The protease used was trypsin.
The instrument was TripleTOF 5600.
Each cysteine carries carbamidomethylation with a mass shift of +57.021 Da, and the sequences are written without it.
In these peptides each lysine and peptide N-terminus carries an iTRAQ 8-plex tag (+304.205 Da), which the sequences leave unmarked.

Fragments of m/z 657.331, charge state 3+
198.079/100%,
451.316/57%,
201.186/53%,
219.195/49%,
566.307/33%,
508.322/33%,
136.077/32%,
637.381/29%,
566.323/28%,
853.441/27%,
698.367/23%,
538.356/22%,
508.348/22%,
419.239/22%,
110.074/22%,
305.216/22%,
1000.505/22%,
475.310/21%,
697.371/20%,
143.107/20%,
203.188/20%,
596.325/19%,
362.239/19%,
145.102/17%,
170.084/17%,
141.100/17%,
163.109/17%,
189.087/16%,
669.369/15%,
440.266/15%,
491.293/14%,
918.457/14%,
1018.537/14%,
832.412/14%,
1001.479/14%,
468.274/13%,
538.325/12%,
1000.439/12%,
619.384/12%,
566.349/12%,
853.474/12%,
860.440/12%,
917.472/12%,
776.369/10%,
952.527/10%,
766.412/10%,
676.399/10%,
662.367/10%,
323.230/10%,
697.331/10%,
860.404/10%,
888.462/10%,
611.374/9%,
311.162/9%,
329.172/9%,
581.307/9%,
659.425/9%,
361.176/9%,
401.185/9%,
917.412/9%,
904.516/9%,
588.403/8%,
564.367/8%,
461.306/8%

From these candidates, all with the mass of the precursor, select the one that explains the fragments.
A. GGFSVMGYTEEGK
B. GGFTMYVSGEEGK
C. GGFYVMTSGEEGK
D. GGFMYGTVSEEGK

The answer is D, GGFMYGTVSEEGK. Matched b and y ion counts: 6 for A, 6 for B, 6 for C and 10 for D.

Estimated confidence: confident
Peak assignments: 136.077 -> Y immonium; 362.239 -> b_1; 451.316 -> y_1; 508.348 -> y_2; 538.325 -> a_3; 566.323 -> b_3; 619.384 -> y_3-H2O; 637.381 -> y_3; 669.369 -> a_4; 697.371 -> b_4; 766.412 -> y_4; 853.441 -> y_5; 860.440 -> b_5; 952.527 -> y_6; 1000.505 -> b_7-H2O